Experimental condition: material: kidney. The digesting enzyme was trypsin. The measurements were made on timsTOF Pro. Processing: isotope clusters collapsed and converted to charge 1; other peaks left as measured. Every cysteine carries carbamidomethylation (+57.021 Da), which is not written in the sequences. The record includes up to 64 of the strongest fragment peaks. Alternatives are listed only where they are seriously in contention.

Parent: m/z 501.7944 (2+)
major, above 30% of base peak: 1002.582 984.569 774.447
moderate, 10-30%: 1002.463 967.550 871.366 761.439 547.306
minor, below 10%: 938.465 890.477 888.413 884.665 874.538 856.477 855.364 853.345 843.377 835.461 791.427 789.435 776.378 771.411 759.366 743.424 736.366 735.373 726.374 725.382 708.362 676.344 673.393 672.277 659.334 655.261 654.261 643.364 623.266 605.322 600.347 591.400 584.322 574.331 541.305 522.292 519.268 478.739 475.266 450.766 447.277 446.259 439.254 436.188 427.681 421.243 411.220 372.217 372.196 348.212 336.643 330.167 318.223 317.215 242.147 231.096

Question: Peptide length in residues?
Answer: Length: 8 residues.

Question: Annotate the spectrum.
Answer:
  317.215 y3
  446.259 y4
  547.306 y5
  761.439 y6
  874.538 y7
  242.147 b2
  372.196 b6^2
  856.477 b7
  743.424 y6-H2O
  372.217 y6-H2O^2
  439.254 b3-NH3
  725.382 b6-H2O
  726.374 b6-NH3
  1002.582 prec

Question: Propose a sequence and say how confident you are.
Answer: QIK[+86.0368]TEGLK [90%]

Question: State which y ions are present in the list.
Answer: y3, y4, y5, y6 and y7.

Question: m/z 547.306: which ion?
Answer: m/z 547.306 is due to y5, that is, the last 5 residues (TEGLK), charge 1+.